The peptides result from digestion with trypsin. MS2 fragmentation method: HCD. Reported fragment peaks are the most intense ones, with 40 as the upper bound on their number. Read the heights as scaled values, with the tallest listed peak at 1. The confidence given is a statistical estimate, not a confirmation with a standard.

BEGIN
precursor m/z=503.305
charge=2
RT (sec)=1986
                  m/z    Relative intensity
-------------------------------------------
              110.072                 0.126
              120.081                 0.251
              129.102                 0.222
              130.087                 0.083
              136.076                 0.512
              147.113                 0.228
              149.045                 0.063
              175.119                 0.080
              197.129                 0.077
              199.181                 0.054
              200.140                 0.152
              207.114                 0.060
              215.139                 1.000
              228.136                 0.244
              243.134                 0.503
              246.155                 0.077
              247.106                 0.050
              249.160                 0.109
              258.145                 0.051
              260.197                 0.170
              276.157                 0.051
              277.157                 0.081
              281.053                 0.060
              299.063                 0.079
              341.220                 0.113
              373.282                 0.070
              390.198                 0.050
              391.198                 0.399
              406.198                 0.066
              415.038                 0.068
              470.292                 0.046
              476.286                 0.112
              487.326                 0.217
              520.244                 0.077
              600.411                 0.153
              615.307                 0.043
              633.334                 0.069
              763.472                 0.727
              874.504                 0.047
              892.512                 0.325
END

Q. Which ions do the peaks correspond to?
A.
129.102: y1-18
130.087: y1-17
136.076: immonium Y
147.113: y1
200.140: internal IN-28
215.139: a2
228.136: internal IN
243.134: b2
249.160: internal YI-28
260.197: y2
277.157: internal YI
341.220: internal INI
373.282: y3
391.198: internal YIN
406.198: b3
487.326: y4
520.244: internal EYIN
600.411: y5
763.472: y6
874.504: y7-18
892.512: y7

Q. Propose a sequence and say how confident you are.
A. LEYINILK
P(correct): 99%

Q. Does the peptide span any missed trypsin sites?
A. Zero missed sites.

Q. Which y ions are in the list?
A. y1, y2, y3, y4, y5, y6 and y7.